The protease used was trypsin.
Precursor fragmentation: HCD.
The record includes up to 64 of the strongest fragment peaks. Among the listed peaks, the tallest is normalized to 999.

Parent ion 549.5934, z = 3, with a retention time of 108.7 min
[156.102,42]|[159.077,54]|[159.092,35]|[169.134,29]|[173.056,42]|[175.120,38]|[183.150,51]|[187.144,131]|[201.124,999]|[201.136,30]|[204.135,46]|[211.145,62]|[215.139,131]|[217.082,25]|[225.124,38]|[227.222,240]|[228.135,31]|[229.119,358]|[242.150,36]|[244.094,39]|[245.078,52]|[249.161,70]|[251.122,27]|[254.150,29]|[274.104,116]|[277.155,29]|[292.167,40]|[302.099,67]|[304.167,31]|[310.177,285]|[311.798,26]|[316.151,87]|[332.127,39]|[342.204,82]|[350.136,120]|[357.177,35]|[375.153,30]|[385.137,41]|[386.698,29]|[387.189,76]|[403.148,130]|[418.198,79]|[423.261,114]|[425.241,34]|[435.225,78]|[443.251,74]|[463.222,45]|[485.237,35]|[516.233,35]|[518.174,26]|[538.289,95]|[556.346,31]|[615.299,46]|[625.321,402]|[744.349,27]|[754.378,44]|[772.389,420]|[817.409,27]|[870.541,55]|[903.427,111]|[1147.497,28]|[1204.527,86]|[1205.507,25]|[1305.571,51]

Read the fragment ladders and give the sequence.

For precursor m/z 549.5934 and charge 3+: neutral mass 1645.758 Da.

The y ladder begins at 19.018 (water plus a proton) and is read from the C-terminus:
y2 310.177: +291.159 = a gap that could be K + Y
y3 423.261: +113.084 = L/I
y4 538.289: +115.028 = D
y5 625.321: +87.032 = S
y6 772.389: +147.068 = F
y7 903.427: +131.038 = M
y9 1147.497: +244.070 = a gap that could be D + E, or M(+15.99) + P
y10 1204.527: +57.030 = G
y11 1305.571: +101.044 = T
From the last y ion up to MH+: 341.19 = residues not identified by this step

b ions: N-terminus first, starting mass one proton (1.007):
b2 229.119: +228.112 = a gap that could be D + L/I, or E + V, or M + P
b3 342.204: +113.085 = L/I
b4 443.251: +101.047 = T
b6 615.299: +172.048 = a gap that could be D + G
b7 744.349: +129.050 = E

Given the precursor mass, the b ion at 615.299 and the y ion at 1147.497 break bonds that are 115.02 apart: D

What the steps support is {228.112}LTGDEMFSDL{291.159}; they leave the rest open. Read L as L or I.

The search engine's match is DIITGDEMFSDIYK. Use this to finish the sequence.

228.112 Da is DI, whose residues add up to 228.111.
291.159 Da is YK, whose residues add up to 291.158.
Peptide mass: 1645.755 Da (calculated).

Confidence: 0.99
Fragment matches:
y2 310.177
y3 423.261
y4 538.289
y5 625.321
y6 772.389
y6 2+ 386.698
y7 903.427
y9 1147.497
y10 1204.527
y11 1305.571
b2 229.119
b3 342.204
b4 443.251
b6 615.299
b7 744.349
y2-H2O 292.167
y6-H2O 754.378
b4-H2O 425.241
a2 201.124
int TG 159.077
int GD 173.056
int IT-CO 187.144
int IT 215.139
int DE-CO 217.082
int DE 245.078
int IY-CO 249.161
int TGD 274.104
int IY 277.155
int GDE 302.099
int SDI 316.151
int FSD-H2O 332.127
int FSD 350.136
int ITGD 387.189
int TGDE 403.148
int FSDI 463.222